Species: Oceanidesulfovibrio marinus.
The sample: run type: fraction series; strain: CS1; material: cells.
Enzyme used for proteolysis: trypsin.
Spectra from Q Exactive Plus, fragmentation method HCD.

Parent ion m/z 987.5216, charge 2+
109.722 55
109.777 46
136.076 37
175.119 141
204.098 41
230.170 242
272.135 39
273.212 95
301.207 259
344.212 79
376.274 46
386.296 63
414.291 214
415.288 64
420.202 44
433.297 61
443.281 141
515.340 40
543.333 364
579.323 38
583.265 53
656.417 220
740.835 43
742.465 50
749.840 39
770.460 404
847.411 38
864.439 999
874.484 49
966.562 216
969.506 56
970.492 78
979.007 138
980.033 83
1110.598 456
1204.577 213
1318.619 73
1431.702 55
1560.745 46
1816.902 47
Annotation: imm(Y) = 136.076 | y1+ = 175.119 | intact tag = 230.170 | y2-NH3+ = 272.135 | a1+ = 273.212 | b1+ = 301.207 | a2+ = 386.296 | b2+ = 414.291 | y3+ = 420.202 | a3+ = 515.340 | b3+ = 543.333 | y4+ = 583.265 | b4+ = 656.417 | a5+ = 742.465 | b5+ = 770.460 | y7-NH3+ = 847.411 | y7+ = 864.439 | precursor-NH3++ = 979.007 | b8+ = 1110.598 | y10+ = 1204.577 | y11+ = 1318.619 | y12+ = 1431.702 | y13+ = 1560.745
Peptide call: (+229.16)-AIELNPQDPLAYMNR, 99%
Modifications: a TMT 6/10/11-plex tag on the N-terminus | Formula: C84[13C]4H141N22[15N]O26S | Calculated monoisotopic mass: 1973.0243 Da | Cleavages seen: 9 of 14 | Species: Oceanidesulfovibrio marinus | Neutral mass: 1973.029 Da